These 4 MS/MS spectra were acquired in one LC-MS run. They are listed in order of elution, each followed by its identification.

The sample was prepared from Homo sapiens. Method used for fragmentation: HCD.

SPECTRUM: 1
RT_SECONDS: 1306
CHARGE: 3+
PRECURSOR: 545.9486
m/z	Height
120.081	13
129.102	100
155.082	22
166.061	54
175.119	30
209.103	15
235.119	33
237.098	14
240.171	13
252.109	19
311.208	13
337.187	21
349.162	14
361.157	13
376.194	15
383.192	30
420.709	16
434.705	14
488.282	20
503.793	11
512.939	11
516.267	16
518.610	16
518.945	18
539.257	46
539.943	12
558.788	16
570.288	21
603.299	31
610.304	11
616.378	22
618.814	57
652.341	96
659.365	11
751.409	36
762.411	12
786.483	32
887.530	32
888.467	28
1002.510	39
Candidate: (+43.01)-KLDPHNHVLYSNR
Confidence: almost certain, 99%
Elemental formula: C71H110N24O21
Theoretical neutral mass: 1634.8277 Da
Explained intensity: 48%
Precursor neutral mass: 1634.824 Da
Identified fragments:
652.341 y5
618.814 y10^2
539.257 y4
1002.510 y8
751.409 y6
235.119 int PH
175.119 y1
383.192 b3-NH3
888.467 y7
570.288 y9^2
252.109 int HN
376.194 y3
434.705 b7-NH3^2
349.162 int PHN
539.943 precursor-H2O^3
610.304 y10-NH3^2

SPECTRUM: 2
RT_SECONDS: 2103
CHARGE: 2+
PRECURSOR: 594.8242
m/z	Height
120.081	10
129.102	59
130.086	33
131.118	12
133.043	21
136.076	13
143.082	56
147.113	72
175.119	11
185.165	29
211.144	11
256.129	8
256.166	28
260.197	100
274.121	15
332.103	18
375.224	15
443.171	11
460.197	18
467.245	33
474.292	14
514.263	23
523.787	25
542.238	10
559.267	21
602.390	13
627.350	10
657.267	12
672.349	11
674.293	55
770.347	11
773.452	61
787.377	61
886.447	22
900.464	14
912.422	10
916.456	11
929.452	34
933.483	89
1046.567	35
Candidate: (+43.01)-VLC(+57.02)GNKVDIK
Confidence: almost certain, 99%
Elemental formula: C50H89N15O16S
Theoretical neutral mass: 1187.6332 Da
Explained intensity: 68%
Precursor neutral mass: 1187.634 Da
Identified fragments:
260.197 y2
933.483 y8
147.113 y1
773.452 y7
129.102 y1-H2O
143.082 b1
1046.567 y9
929.452 b8
130.086 y1-NH3
467.245 y8^2
256.166 b2
523.787 y9^2
133.043 imm C(cam)
460.197 int C(+57.02)GNK
332.103 int C(+57.02)GN
375.224 y3
274.121 int LC(+57.02)
474.292 y4
602.390 y5
916.456 y8-NH3
912.422 b8-NH3

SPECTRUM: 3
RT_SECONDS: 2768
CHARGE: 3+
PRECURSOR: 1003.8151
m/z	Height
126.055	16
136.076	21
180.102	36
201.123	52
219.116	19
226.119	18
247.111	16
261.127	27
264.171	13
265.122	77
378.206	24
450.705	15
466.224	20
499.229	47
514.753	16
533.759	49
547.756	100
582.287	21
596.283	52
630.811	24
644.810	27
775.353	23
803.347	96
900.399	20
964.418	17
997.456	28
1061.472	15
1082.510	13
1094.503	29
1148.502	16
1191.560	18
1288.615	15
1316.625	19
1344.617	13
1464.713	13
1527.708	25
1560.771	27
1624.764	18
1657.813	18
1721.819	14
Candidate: YGPQYGHPPPPPPPPEYGPHADSPVLM(+15.99)V
Confidence: highly likely, 90%
Elemental formula: C141H197N33O39S
Theoretical neutral mass: 3008.4167 Da
Explained intensity: 75%
Precursor neutral mass: 3008.423 Da
Identified fragments:
547.756 b10^2
803.347 b7
265.122 y2
596.283 b11^2
201.123 y2-CH4SO
499.229 b9^2
1094.503 b10
997.456 b9
644.810 b12^2
261.127 int LM(+15.99)
1560.771 y15-CH4SO
1527.708 y14
378.206 y3
775.353 a7
136.076 imm Y
900.399 b8
1316.625 b25^2
226.119 int PQ
1191.560 b11
1624.764 y15
1657.813 y16-CH4SO
247.111 y2-H2O
1288.615 b12
450.705 b8^2
1721.819 y16
1464.713 b14-H2O

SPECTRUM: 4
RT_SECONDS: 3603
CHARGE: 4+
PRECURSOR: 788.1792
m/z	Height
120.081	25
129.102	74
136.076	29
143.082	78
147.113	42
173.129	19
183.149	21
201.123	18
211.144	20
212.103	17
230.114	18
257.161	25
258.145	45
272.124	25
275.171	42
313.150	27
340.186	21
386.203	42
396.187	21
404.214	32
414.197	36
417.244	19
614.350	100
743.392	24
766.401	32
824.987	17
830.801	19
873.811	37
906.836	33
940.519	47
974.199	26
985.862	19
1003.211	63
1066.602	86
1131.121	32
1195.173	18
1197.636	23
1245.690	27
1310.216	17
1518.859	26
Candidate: (+43.01)-VSTTVETKEPEKEIRPALELLEPIEQK
Confidence: almost certain, 99%
Elemental formula: C138H233N35O48
Theoretical neutral mass: 3148.6867 Da
Explained intensity: 86%
Precursor neutral mass: 3148.688 Da
Identified fragments:
614.350 y5
1066.602 y18^2
143.082 b1
129.102 y1-H2O
1003.211 y26^3
940.519 y24^3
258.145 y2-NH3
147.113 y1
275.171 y2
386.203 y3-H2O
873.811 y22^3
414.197 b4-H2O
906.836 y23^3
1131.121 y19^2
404.214 y3
313.150 b3-H2O
1245.690 y21^2
974.199 y25^3
1518.859 y13-NH3
257.161 y2-H2O
743.392 y6
183.149 int PI-CO
340.186 int LEP
211.144 int PI
830.801 y21^3
173.129 int TV-CO
201.123 int TV
230.114 b2
1195.173 y20^2
824.987 y14^2
1310.216 y22^2
212.103 b2-H2O